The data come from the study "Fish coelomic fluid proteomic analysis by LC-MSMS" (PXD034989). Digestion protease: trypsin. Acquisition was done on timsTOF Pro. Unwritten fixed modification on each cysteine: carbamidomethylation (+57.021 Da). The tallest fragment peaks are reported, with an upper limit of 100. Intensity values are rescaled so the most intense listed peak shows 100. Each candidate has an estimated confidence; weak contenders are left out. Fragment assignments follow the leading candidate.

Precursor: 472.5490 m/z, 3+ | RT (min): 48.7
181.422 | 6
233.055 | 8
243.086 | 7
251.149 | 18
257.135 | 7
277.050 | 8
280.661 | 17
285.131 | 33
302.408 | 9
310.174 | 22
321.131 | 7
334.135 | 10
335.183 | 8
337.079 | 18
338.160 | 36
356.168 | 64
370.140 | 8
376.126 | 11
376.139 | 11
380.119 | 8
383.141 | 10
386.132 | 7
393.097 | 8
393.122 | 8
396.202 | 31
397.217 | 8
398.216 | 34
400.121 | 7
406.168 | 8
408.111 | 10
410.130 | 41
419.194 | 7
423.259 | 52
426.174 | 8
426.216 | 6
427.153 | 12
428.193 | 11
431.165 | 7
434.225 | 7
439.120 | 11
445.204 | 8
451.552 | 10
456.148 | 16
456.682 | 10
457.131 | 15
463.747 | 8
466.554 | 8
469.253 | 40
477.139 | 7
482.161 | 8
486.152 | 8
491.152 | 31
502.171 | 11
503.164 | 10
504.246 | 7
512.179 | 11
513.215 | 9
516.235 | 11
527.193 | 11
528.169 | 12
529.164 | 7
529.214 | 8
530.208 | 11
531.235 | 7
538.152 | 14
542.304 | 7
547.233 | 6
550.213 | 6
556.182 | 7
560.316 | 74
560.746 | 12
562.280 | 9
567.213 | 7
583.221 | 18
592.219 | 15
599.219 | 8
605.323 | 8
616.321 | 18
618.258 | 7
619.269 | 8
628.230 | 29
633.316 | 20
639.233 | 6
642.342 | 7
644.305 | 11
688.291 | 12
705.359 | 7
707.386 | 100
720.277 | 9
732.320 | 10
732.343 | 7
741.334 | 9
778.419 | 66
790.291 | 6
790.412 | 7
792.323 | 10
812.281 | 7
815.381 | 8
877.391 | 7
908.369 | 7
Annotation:
280.66	y4++
310.17	y2
334.14	internal DFA
356.17	internal AFH
376.13	b3
398.22	internal FHL
423.26	y3
427.15	b4-CH4SO
469.25	internal AFHL
491.15	b4
542.30	y4-H2O
560.32	y4
707.39	y5
778.42	y6
792.32	b7-CH4SO
Match: M[Oxidation]NNDFAFHLYK (confidence 0.99)
Modifications: oxidation on M1
Elemental formula: C65H90N16O18S
Mass error: -6.2 ppm
Intensity explained: 38%
Backbone bonds with an ion: 7 of 10
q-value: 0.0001
Precursor neutral mass: 1414.625 Da
Order not fixed by the main ion series: M1-N3, Y10-K11